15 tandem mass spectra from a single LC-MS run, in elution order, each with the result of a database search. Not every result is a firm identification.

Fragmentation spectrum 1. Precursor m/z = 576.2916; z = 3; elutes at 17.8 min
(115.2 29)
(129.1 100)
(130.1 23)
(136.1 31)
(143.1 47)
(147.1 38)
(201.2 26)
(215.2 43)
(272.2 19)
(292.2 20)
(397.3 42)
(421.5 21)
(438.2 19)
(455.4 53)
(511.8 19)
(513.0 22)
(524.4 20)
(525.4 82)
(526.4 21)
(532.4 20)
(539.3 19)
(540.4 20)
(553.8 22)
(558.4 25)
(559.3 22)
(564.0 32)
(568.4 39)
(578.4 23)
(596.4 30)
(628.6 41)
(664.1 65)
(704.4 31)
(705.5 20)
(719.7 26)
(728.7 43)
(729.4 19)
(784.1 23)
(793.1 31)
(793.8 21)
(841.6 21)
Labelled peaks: 147.1 [y1 +K]; 704.4 [y7]; 841.6 [y8 +H]; 421.5 [y8(2+)]; 564.0 [y11(2+) +TAL]; 628.6 [y12(2+) +E]; 664.1 [y13(2+) +A]; 728.7 [y14(2+) +E]; 793.1 [y15(2+) +E]; 143.1 [b2 +AA]; 272.2 [b3 +E]; 129.1 [y1-H2O]; 784.1 [y15-H2O(2+)]; 115.2 [a2]
Rank 1: AAEEAETALHGSAN(deam)KVK
Confidence in the match: 0.70
Alternative assignments: anything else (prob. 0.30)

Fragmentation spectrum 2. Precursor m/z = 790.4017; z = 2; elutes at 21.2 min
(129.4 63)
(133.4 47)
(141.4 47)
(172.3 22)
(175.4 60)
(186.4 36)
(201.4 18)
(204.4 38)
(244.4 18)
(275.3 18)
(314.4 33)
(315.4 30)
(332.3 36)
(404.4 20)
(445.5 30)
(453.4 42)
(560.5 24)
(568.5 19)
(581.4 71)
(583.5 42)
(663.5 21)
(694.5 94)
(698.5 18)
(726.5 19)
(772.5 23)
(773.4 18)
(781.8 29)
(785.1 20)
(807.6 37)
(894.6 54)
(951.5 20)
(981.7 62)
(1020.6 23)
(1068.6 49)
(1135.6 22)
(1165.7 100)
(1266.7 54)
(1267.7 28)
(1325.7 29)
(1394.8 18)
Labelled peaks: 204.4 [y2 +GK]; 332.3 [y3 +Q]; 445.5 [y4 +L]; 560.5 [y5 +D]; 951.5 [y8 +DLY]; 1266.7 [y11 +AED]; 1394.8 [y12 +K]; 186.4 [b1 +(cam)-K]; 314.4 [b2 +K]; 1020.6 [b8]; 1135.6 [b9 +D]; 568.5 [b9(2+)]; 726.5 [b6-H2O]; 781.8 [precursor-H2O(2+)]; 1267.7 [y11 13C]
Rank 1: (cam)-KKAEDDLYDLQGK
Confidence in the match: 0.75
Alternative assignments: K(cam)KAEDDLYDLQGK (prob. 0.05); anything else (prob. 0.20)

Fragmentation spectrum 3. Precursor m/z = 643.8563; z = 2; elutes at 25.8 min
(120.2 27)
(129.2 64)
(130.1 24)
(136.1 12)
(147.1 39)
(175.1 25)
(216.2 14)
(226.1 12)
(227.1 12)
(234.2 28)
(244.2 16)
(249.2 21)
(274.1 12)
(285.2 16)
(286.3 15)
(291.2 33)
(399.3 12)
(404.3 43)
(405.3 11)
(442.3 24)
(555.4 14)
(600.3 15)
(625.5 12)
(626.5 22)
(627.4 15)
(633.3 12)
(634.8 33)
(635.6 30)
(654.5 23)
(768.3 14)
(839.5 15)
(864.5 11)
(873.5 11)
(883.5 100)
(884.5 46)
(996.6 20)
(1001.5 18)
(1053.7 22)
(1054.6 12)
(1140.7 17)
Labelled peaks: 147.1 [y1 +K]; 234.2 [y2 +S]; 291.2 [y3 +G]; 404.3 [y4 +L]; 633.3 [y6 +ND]; 442.3 [b3 +(cam)-RVE]; 555.4 [b4 +L]; 654.5 [b5 +V]; 883.5 [b7 +ND]; 996.6 [b8 +L]; 1053.7 [b9 +G]; 1140.7 [b10 +S]; 129.2 [y1-H2O]; 216.2 [y2-H2O]; 274.1 [y3-NH3]; 285.2 [a2]; 626.5 [a5]; 634.8 [precursor-H2O(2+)]; 405.3 [y4 13C]; 884.5 [b7 13C]; 1054.6 [b9 13C]
Rank 1: (cam)-RVELVNDLGSK
Confidence in the match: 0.25
Alternative assignments: RVE(cam)LVNDLGSK (prob. 0.25); anything else (prob. 0.50)

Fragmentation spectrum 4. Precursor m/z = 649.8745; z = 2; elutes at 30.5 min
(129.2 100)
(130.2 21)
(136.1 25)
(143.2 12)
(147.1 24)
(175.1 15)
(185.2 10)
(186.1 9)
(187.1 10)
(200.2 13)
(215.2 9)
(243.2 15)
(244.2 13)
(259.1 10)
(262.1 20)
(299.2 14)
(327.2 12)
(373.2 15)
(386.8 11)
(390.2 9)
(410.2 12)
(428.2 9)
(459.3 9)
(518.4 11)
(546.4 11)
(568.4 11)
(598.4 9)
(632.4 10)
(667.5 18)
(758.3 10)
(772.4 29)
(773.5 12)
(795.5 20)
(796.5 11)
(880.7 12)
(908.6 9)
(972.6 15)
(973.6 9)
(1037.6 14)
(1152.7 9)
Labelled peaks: 147.1 [y1 +K]; 262.1 [y2 +D]; 632.4 [y5 +QIE]; 972.6 [y8 +QLV]; 327.2 [b2 +(cam)-RI]; 568.4 [b4 +QL]; 667.5 [b5 +V]; 795.5 [b6 +Q]; 908.6 [b7 +I]; 1037.6 [b8 +E]; 1152.7 [b9 +D]; 129.2 [y1-H2O]; 373.2 [y3-H2O]; 299.2 [a2]; 796.5 [b6 13C]; 973.6 [y8 13C]
Rank 1: (cam)-RIQLVQIEDK
Confidence in the match: 0.65
Alternative assignments: anything else (prob. 0.35)

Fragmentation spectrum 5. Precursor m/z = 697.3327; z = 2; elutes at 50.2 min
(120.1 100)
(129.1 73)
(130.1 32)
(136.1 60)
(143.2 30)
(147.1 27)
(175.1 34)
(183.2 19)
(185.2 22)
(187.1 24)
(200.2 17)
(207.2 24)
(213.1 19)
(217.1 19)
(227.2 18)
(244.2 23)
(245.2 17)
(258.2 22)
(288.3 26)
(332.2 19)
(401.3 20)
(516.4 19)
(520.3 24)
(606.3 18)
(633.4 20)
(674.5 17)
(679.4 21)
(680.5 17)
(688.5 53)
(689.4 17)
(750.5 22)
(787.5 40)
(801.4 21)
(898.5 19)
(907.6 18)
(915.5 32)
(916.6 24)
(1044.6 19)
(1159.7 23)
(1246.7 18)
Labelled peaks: 175.1 [y1 +R]; 288.3 [y2 +L]; 401.3 [y3 +I]; 516.4 [y4 +D]; 787.5 [y6 +VD(cam)]; 915.5 [y7 +Q]; 1044.6 [y8 +E]; 1159.7 [y9 +D]; 1246.7 [y10 +S]; 898.5 [y7-NH3]; 217.1 [b2-H2O]; 332.2 [b3-H2O]; 207.2 [a2]; 916.6 [y7 13C]
Rank 1: FSDEQVD(cam)DILR
Confidence in the match: 0.70
Alternative assignments: anything else (prob. 0.30)

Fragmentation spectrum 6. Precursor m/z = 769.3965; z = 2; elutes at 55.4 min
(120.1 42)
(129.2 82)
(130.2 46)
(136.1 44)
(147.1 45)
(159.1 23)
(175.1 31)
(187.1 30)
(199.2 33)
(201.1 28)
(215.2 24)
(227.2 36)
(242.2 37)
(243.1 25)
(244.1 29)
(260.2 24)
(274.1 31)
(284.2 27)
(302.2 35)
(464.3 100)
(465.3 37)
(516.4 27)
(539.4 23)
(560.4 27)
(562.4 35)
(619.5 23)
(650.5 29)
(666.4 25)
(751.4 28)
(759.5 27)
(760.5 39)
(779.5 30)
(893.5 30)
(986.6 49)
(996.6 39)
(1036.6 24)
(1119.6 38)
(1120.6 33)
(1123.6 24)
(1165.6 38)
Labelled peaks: 147.1 [y1 +K]; 260.2 [y2 +I]; 759.5 [y6]; 986.6 [y8 +NI]; 1123.6 [y9 +H]; 562.4 [y9(2+)]; 302.2 [b2 +DE(cam)]; 666.4 [b5 +LHN]; 779.5 [b6 +I]; 1036.6 [b8 +QE]; 1165.6 [b9 +E]; 129.2 [y1-H2O]; 242.2 [y2-H2O]; 284.2 [b2-H2O]; 274.1 [a2]; 751.4 [a6]; 760.5 [precursor-H2O(2+)]
Rank 1: DE(cam)LHNIQEELIK
Confidence in the match: 0.35
Alternative assignments: (cam)-DELHNIQEELIK (prob. 0.25); D(cam)ELHNIQEELIK (prob. 0.20); anything else (prob. 0.20)

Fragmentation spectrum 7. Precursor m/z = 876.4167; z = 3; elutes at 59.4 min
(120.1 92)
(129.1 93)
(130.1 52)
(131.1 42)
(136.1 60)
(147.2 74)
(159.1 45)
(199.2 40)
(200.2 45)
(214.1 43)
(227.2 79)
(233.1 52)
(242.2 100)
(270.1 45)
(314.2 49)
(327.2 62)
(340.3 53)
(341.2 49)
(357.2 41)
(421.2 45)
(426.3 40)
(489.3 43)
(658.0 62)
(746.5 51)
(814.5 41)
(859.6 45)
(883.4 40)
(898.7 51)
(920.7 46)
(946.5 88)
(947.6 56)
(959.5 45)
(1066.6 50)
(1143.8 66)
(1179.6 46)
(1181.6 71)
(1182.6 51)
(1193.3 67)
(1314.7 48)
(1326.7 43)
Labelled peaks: 147.2 [y1 +K]; 489.3 [y5]; 746.5 [y7 +QE]; 859.6 [y8 +L]; 946.5 [y9 +S]; 1314.7 [y13]; 658.0 [y13(2+)]; 814.5 [y16(2+) +PES]; 421.2 [b3 +FIC(cam)]; 129.1 [y1-H2O]; 233.1 [a2]; 120.1 [F immonium]; 136.1 [Y immonium]; 947.6 [y9 13C]
Rank 1: FIC(cam)VTNYTPESPGDVSLQEGDAVK with an M+1 precursor
Confidence in the match: 0.90
Intensity explained: 38% | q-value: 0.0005 | Species: Exaiptasia diaphana | Stretches of unproven order: F1-C3, V4-T8, P9-S11, P12-V15, Q18-E19, G20-V23

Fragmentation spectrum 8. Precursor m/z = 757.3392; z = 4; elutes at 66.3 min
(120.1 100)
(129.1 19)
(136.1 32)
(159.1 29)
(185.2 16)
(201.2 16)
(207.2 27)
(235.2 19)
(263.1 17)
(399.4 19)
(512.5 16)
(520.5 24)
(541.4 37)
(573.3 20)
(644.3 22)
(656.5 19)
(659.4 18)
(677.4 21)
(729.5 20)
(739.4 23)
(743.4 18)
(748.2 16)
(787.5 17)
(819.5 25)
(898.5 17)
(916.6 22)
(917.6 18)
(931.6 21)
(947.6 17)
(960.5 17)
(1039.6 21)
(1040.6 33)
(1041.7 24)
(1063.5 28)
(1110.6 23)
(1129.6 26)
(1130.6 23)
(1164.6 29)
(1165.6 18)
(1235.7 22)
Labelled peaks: 399.4 [y3 +HDK]; 512.5 [y4 +L]; 659.4 [y5 +F]; 787.5 [y6 +Q]; 916.6 [y7 +E]; 1063.5 [y8 +F]; 1164.6 [y9 +T]; 1235.7 [y10 +A]; 235.2 [b2 +FS]; 644.3 [b11(2+)]; 729.5 [b13(2+) +GI]; 931.6 [b17(2+)]; 129.1 [y1-H2O]; 207.2 [a2]; 819.5 [a7]; 898.5 [y7-H2O or y23(3+)]; 960.5 [y25(3+) or b25(3+)]; 120.1 [F immonium]; 1165.6 [y9 13C]
Rank 1: FSVDC(cam)THPVEDGIM(ox)DAATFEQFLHDK with an M+1 precursor
Confidence in the match: 0.99
Intensity explained: 50% | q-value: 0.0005 | Species: Exaiptasia diaphana | Stretches of unproven order: F1-S2, V3-D11, G12-I13, M14-A16, H24-K26

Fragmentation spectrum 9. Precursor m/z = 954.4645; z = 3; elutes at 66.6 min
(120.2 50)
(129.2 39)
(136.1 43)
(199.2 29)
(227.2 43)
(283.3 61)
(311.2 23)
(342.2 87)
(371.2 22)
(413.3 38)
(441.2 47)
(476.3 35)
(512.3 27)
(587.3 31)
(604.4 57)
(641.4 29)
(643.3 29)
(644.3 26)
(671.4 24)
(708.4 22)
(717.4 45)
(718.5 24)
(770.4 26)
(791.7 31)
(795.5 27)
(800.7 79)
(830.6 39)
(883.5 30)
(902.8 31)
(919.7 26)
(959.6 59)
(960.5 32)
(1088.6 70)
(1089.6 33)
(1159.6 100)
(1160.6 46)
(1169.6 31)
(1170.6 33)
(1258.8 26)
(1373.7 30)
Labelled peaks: none made
Rank 1: no peptide assigned

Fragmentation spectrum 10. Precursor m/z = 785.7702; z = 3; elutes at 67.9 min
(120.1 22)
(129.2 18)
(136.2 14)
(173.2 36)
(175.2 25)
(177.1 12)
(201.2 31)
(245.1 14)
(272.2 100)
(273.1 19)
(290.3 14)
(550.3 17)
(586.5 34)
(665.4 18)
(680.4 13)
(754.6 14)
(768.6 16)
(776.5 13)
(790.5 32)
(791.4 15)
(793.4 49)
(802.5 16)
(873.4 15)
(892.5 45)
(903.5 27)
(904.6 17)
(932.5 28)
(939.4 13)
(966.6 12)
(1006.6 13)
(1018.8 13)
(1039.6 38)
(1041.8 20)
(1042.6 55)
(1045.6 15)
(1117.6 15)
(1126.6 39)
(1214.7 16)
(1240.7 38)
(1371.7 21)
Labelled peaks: 903.5 [y8]; 1117.6 [y10 +TL]; 1214.7 [y11 +P]; 272.2 [b3 +IAS]; 1041.8 [b11]; 129.2 [y1-H2O]; 966.6 [b10-H2O]; 904.6 [y8 13C]
Rank 1: IASTIVAQTVGVPTLPWSGSELK with an M+1 precursor
Confidence in the match: 0.55
Alternative assignments: anything else (prob. 0.45)

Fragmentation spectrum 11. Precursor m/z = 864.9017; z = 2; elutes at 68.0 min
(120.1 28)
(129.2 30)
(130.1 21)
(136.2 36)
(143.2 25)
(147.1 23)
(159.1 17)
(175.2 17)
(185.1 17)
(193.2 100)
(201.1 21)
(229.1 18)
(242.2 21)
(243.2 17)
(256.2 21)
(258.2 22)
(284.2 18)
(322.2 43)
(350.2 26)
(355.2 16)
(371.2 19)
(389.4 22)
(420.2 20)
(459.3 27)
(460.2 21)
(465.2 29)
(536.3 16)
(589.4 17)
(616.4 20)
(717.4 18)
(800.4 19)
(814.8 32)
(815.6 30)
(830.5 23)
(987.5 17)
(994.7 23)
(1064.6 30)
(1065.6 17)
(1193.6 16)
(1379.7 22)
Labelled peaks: 147.1 [y1 +K]; 389.4 [y3 +LE]; 589.4 [y5 +EA]; 717.4 [y6 +Q]; 830.5 [y7 +L]; 1064.6 [y9 +SF]; 1193.6 [y10 +E]; 1379.7 [y12 +DA]; 350.2 [b2 +(cam)-YE]; 465.2 [b3 +D]; 536.3 [b4 +A]; 129.2 [y1-H2O]; 258.2 [y2-H2O]; 371.2 [y3-H2O]; 193.2 [a1]; 322.2 [a2]; 120.1 [F immonium]; 136.2 [Y immonium]; 1065.6 [y9 13C]
Rank 1: (cam)-YEDAESFLQEALEK
Confidence in the match: 0.60
Alternative assignments: YE(cam)DAESFLQEALEK (prob. 0.10); anything else (prob. 0.30)

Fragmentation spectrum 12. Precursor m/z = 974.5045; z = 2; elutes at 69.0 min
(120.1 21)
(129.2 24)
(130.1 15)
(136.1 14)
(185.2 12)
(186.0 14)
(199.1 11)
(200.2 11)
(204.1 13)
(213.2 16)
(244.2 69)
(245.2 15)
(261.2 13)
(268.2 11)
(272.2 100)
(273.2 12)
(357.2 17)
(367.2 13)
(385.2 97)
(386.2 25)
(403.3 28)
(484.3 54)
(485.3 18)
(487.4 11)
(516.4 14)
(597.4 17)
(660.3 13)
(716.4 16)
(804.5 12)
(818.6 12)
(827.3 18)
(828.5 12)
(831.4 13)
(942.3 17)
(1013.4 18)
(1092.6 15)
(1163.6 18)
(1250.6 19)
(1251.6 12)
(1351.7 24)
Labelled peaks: 261.2 [y2 +NK]; 403.3 [y4 +AA]; 516.4 [y5 +I]; 716.4 [y7 +EA]; 831.4 [y8 +D]; 1092.6 [y10 +NF]; 1163.6 [y11 +A]; 1250.6 [y12 +S]; 1351.7 [y13 +T]; 272.2 [b2 +(cam)-DV]; 385.2 [b3 +L]; 484.3 [b4 +V]; 597.4 [b5 +L]; 129.2 [y1-H2O]; 367.2 [b3-H2O]; 244.2 [a2]; 357.2 [a3]; 828.5 [a8]; 120.1 [F immonium]; 485.3 [b4 13C]; 1251.6 [y12 13C]
Rank 1: (cam)-DVLVLTSANFDEAIAANK
Confidence in the match: 0.70
Alternative assignments: anything else (prob. 0.30)

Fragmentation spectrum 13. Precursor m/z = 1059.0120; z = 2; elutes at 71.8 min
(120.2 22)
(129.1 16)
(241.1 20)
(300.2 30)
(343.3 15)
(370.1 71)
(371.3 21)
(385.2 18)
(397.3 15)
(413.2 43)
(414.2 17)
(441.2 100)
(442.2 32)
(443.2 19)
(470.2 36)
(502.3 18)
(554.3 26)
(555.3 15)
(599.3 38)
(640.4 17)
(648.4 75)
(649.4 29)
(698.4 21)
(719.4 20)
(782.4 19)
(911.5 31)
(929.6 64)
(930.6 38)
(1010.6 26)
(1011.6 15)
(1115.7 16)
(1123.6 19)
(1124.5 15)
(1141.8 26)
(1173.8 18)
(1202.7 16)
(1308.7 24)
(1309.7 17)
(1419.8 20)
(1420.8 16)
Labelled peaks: 648.4 [y5]; 719.4 [y6 +A]; 929.6 [y8 +PL]; 1115.7 [y9 +W]; 1202.7 [y10 +S]; 1419.8 [y12 +GC(cam)]; 300.2 [b3 +C(pyrocam)GV]; 413.2 [b4 +I]; 470.2 [b5 +G]; 599.3 [b6 +E]; 698.4 [b7 +V]; 129.1 [y1-H2O]; 385.2 [a4]; 120.2 [F immonium]; 649.4 [y5 13C]; 930.6 [y8 13C]; 1420.8 [y12 13C]
Rank 1: C(pyrocam)GVIGEVGC(cam)SWPLAPFEKK
Confidence in the match: 0.70
Alternative assignments: anything else (prob. 0.30)

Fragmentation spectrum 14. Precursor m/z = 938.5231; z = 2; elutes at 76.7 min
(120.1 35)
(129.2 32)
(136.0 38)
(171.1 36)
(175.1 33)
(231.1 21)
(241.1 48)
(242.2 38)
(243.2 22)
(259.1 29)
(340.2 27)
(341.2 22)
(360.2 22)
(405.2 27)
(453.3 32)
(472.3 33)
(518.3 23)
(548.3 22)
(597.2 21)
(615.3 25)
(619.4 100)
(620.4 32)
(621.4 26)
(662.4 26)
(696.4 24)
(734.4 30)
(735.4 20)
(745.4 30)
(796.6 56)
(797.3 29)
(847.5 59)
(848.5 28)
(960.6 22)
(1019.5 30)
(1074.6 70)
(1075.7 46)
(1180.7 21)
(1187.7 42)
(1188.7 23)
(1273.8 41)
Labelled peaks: 175.1 [y1 +R]; 472.3 [y4 +PSI]; 619.4 [y5 +F]; 734.4 [y6 +D]; 847.5 [y7 +L]; 960.6 [y8 +I]; 1074.6 [y9 +N]; 1187.7 [y10 +I]; 796.6 [y14(2+)]; 171.1 [b2 +VA]; 120.1 [F immonium]; 136.0 [Y immonium]; 620.4 [y5 13C]; 848.5 [y7 13C]; 1075.7 [y9 13C]; 1188.7 [y10 13C]
Rank 1: VAIPGSYINILDFPSIR with an M+1 precursor
Confidence in the match: 0.99
Intensity explained: 51% | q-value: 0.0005 | Stretches of unproven order: V1-A2, P4-Y7, P14-I16

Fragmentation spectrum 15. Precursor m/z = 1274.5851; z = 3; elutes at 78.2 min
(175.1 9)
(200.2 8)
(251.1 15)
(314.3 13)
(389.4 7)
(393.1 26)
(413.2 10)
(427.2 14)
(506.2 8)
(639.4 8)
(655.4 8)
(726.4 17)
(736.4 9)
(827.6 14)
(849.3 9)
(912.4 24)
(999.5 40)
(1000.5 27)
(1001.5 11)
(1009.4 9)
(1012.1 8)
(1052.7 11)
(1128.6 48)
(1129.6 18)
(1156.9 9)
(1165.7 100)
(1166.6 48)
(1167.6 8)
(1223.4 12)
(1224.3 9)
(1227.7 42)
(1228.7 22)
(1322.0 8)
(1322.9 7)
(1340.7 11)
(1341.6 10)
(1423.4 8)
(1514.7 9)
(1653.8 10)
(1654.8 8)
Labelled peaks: none made
Rank 1: unidentified

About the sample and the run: The sample under study is from Exaiptasia diaphana. Experimental condition: material: host tissue fraction (symbionts removed). enzyme=trypsin. Mass spectrometer: Orbitrap Fusion Lumos. Fragmentation method: HCD. Expect fragment mass errors of up to 0.5 m/z.